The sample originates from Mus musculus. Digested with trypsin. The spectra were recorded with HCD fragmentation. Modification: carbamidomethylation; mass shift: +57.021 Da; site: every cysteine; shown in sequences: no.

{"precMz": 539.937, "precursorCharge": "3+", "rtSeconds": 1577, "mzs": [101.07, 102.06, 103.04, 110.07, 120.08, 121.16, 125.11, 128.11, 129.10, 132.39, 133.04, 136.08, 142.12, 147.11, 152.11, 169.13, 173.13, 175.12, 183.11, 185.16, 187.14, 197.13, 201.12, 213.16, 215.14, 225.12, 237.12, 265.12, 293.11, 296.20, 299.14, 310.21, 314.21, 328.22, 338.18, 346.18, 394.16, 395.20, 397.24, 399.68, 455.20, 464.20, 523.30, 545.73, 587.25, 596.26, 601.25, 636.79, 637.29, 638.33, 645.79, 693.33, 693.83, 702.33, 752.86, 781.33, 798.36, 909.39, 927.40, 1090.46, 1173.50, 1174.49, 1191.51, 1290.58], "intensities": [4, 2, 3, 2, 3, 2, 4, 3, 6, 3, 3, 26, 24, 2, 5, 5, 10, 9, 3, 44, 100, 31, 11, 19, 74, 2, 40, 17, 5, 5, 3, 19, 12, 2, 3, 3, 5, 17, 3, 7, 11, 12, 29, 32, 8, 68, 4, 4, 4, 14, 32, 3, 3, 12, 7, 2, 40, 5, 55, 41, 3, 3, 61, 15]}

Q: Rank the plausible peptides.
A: ITLVTYECDKGYR
Confidence: almost certain, 99%

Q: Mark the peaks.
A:
- y1, 175.12
- y2, 338.18
- y3, 395.20
- y4, 523.30
- y5, 638.33
- y6, 798.36
- y6^2, 399.68
- y7, 927.40
- y7^2, 464.20
- y8, 1090.46
- y8^2, 545.73
- y9, 1191.51
- y9^2, 596.26
- y10, 1290.58
- y10^2, 645.79
- y11^2, 702.33
- y12^2, 752.86
- b2, 215.14
- b3, 328.22
- y6-NH3, 781.33
- y7-H2O, 909.39
- y7-H2O^2, 455.20
- y9-H2O, 1173.50
- y9-NH3, 1174.49
- y9-H2O^2, 587.25
- y10-H2O^2, 636.79
- y11-H2O^2, 693.33
- b2-H2O, 197.13
- b3-H2O, 310.21
- a2, 187.14
- int(VT-CO), 173.13
- int(VT-H2O), 183.11
- int(LV-CO), 185.16
- int(VT), 201.12
- int(LV), 213.16
- int(TY-CO), 237.12
- int(TY), 265.12
- int(YE), 293.11
- int(TLV-H2O), 296.20
- int(TLV), 314.21
- int(TYE), 394.16
- E immonium, 102.06
- C(cam) immonium, 133.04
- Y immonium, 136.08
- y10-H2O^2 13C, 637.29
- y11-H2O^2 13C, 693.83

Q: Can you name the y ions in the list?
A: y1, y2, y3, y4, y5, y6, y7, y8, y9, y10, y11 and y12.

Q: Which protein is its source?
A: C4b-binding protein (C4bpa, P08607), residues 322 to 334 (other genes whose proteins hold it: 1).